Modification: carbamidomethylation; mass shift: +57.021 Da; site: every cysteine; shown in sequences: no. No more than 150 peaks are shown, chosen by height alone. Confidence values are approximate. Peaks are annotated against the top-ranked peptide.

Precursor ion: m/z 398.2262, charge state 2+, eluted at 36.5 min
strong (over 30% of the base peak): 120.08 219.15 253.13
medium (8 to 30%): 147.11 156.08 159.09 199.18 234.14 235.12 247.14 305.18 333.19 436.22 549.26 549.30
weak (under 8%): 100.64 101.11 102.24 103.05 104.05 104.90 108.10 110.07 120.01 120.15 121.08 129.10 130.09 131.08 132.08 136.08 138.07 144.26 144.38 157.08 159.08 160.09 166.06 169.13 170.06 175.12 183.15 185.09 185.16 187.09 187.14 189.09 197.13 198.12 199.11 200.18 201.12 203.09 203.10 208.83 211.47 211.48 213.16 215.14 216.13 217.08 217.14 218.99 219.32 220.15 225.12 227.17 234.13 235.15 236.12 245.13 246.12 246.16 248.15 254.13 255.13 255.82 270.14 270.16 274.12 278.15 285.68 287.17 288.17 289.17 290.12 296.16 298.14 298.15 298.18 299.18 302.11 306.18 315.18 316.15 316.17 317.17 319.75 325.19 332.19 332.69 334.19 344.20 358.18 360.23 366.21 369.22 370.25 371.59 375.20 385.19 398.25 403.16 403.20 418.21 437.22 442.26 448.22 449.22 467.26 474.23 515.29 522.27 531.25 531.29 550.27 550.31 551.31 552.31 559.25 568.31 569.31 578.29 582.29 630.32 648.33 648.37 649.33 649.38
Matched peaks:
147.11 y1
234.14 y2
305.18 y3
436.22 y4
549.30 y5
648.37 y6
247.14 b2
360.23 b3
129.10 y1-H2O
130.09 y1-NH3
216.13 y2-H2O
287.17 y3-H2O
418.21 y4-H2O
531.29 y5-H2O
219.15 a2
131.08 int. AS-CO
159.08 int. AS
185.16 int. VL-CO
203.09 int. MA
213.16 int. VL
217.14 int. LM-CO
245.13 int. LM
290.12 int. MAS
316.17 int. LMA
344.20 int. VLM
403.20 int. LMAS
101.11 immonium K
104.05 immonium M
120.08 immonium F
121.08 immonium F 13C
220.15 a2 13C
235.15 y2 13C
248.15 b2 13C
306.18 y3 13C
317.17 int. LMA 13C
437.22 y4 13C
550.31 y5 13C
551.31 y5 13C2
649.38 y6 13C
Top hit: FVLMASK (0.99)
Mass error: +2.3 ppm
Bonds covered: 6 of 6
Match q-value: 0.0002
Protein: Sodium/calcium exchanger NCL1-like isoform X1 (LOC116296137, A0A6P8I4W2)
Location: 277-283
Measured neutral mass: 794.438 Da
Stretches of unproven order: none

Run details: Sampled organism(s): Actinia fragacea. Sample conditions: material: nematocysts; extract: SDT buffer protein extract, trypsin digest. The peptides result from digestion with trypsin. The spectra were recorded on Q Exactive HF.